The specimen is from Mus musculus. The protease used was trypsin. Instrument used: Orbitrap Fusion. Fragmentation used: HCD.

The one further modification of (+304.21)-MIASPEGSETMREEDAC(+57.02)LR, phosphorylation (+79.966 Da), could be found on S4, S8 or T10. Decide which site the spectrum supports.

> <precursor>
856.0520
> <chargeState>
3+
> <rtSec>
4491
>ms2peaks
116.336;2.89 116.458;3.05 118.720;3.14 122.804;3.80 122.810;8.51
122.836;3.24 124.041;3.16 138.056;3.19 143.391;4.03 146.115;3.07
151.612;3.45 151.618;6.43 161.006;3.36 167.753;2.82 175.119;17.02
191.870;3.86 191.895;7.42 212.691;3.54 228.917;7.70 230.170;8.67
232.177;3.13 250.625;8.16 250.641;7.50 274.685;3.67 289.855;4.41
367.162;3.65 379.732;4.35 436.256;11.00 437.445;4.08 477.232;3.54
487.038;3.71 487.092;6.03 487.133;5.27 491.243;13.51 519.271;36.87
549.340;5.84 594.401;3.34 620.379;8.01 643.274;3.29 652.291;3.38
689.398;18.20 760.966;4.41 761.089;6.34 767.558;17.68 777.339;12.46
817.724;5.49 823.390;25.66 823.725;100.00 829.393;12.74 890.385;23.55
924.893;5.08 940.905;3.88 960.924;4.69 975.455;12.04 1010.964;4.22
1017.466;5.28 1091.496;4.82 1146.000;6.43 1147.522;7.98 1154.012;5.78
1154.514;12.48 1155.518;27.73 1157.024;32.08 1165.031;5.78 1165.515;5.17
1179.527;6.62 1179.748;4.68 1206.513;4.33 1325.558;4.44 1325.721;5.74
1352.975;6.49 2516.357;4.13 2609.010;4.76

Assigned site S4: (+304.21)-MIAS(+79.97)PEGSETMREEDAC(+57.02)LR. S4, not S8, is consistent with y13++ at 777.339 and y15++ at 890.385. For y13++ at 777.339 and y15++ at 890.385, S4 gives a match and placement on T10 gives none.

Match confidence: firm, 99%
What each peak is:
175.119  y1+
436.256  b1+
519.271  y4+
549.340  b2+
620.379  b3+
689.398  b4-H3PO4+
777.339  y13++
823.390  parent-H3PO4+++
890.385  y15++
924.893  y16-H3PO4++
975.455  b15-H3PO4++
1010.964  b16-H3PO4++
1147.522  b18-H3PO4++
1179.527  y9+